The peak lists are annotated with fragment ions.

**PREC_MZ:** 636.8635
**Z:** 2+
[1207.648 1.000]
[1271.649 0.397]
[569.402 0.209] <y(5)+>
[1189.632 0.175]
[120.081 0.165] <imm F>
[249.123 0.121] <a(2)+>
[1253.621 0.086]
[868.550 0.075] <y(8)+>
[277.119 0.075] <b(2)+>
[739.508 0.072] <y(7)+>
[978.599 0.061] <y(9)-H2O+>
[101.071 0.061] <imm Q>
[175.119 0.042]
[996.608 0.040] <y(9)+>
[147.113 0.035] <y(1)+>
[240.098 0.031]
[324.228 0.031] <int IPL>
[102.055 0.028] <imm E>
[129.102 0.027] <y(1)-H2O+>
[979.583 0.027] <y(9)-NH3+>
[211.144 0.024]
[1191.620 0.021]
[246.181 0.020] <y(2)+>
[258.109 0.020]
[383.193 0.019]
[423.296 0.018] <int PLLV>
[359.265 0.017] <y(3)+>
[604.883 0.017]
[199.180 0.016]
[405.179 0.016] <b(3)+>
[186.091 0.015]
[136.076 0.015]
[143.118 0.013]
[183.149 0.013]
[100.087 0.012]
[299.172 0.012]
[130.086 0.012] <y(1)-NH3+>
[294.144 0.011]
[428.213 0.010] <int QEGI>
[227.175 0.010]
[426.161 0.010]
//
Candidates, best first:
#1 FEQEGIPLLVK, probability 0.99
Mods: none
Formula: C60H97N13O17
Error: -0.1 ppm
Matched intensity: 36%
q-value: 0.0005
Source protein: Ribosomal protein S12 methylthiotransferase accessory factor YcaO (ArCOG02882, PF02624, COG1944) (NCAV_1569, A0A2K5ASZ8)
Species: Candidatus Nitrosocaldus
Order taken from the database: F1-E2, G5-I6, P7-L8

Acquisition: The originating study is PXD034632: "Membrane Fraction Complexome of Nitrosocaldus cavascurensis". organism=Candidatus Nitrosocaldus cavascurensis. Conditions of this sample: material: cell membrane fraction; medium: freshwater medium with 1 mM ammonium chloride and 1 mM pyruvate; setting: bioreactor batch culture at 68 °C, pH 7.0; extract: n-dodecyl-beta-D-maltoside solubilized membrane proteins, blue-native PAGE gel bands. Digestion was done with trypsin. These spectra were measured on Q Exactive HF. Fragment m/z values are singly charged equivalents where a charge could be assigned, and as recorded otherwise.